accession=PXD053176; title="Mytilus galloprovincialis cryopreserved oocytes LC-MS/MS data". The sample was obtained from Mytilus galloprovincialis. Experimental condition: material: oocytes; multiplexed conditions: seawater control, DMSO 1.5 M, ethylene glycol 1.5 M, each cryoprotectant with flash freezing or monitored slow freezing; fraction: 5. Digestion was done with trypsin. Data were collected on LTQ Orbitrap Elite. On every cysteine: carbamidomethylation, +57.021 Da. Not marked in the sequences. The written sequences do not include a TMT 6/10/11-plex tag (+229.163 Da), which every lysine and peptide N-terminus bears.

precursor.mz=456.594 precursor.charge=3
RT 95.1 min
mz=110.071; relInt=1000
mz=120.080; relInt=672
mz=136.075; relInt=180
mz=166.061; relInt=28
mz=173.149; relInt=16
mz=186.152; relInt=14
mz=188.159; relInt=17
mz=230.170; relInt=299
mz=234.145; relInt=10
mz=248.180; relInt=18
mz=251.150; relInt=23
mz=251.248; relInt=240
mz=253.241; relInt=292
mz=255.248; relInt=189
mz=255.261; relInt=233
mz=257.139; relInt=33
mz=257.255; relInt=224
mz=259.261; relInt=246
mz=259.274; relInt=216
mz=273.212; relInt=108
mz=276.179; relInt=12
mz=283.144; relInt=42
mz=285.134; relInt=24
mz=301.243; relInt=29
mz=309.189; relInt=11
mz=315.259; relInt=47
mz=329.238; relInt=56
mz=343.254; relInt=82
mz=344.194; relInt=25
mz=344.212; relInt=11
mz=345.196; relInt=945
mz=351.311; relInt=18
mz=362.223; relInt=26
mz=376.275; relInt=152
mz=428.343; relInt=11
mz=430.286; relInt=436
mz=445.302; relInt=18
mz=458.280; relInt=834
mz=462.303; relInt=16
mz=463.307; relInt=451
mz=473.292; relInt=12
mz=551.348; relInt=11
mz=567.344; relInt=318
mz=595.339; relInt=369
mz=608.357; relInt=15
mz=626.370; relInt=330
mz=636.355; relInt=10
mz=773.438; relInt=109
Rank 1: DIHFYSK
Certainty: very high
Elemental formula: C59[13C]8H100N12[15N]2O16
Matched intensity: 73%
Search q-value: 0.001
From protein: MRH domain-containing protein (MGAL_10B020092, A0A8B6GV17)
Protein positions: 562-568
Residues the ladder does not order: none
Peak labels: H immonium at 110.07, F immonium at 120.08, Y immonium at 136.08, tag ion at 230.17, internal IH at 251.15, internal HF-CO at 257.14, internal HF at 285.13, b1 at 345.20, y1 at 376.28, a2 at 430.29, b2 at 458.28, y2 at 463.31, a3 at 567.34, b3 at 595.34, y3-H2O at 608.36, y3 at 626.37, y4 at 773.44